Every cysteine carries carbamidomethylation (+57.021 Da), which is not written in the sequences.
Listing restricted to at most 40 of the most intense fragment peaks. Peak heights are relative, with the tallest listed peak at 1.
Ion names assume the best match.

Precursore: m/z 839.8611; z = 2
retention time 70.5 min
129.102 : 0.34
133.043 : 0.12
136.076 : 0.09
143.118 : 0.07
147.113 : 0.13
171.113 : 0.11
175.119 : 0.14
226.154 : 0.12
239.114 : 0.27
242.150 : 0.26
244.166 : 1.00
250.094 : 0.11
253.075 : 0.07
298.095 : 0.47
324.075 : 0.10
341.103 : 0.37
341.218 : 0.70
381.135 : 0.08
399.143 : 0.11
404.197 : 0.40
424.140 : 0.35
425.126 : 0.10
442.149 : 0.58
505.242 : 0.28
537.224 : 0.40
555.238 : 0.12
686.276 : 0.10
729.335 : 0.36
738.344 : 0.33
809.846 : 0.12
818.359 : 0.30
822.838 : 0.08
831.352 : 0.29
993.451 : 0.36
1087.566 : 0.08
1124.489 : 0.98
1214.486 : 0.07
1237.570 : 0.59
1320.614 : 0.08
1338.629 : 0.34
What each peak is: 147.113 -> y1; 244.166 -> y2; 404.197 -> y3; 505.242 -> y4; 993.451 -> y8; 1124.489 -> y9; 1237.570 -> y10; 1338.629 -> y11; 738.344 -> y12^2+; 341.103 -> b2; 442.149 -> b3; 555.238 -> b4; 686.276 -> b5; 129.102 -> y1-H2O; 226.154 -> y2-H2O; 1320.614 -> y11-H2O; 729.335 -> y12-H2O^2+; 424.140 -> b3-H2O; 537.224 -> b4-H2O; 831.352 -> precursor-NH3^2+; 239.114 -> int(HT); 133.043 -> immonium C(cam)
Possible identities:
- [Carbamyl]-CHTIMNCTLTCPK [90%]
Modified residues: carbamylation on the N-terminus | Theoretical neutral mass: 1677.7095 Da | Precursor error: -1.1 ppm | Cleavages seen: 9 of 12 | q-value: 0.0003 | Source protein: Succinate dehydrogenase [ubiquinone] iron-sulfur subunit, mitochondrial (NEMVEDRAFT_v1g181975, A7RU24) | Species: Nematostella vectensis | Order not shown by the fragments: N6-L9

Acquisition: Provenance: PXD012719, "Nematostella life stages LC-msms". Organism: Nematostella vectensis. The peptides result from digestion with trypsin. The mass spectrometer used was Q Exactive, with HCD as the fragmentation method.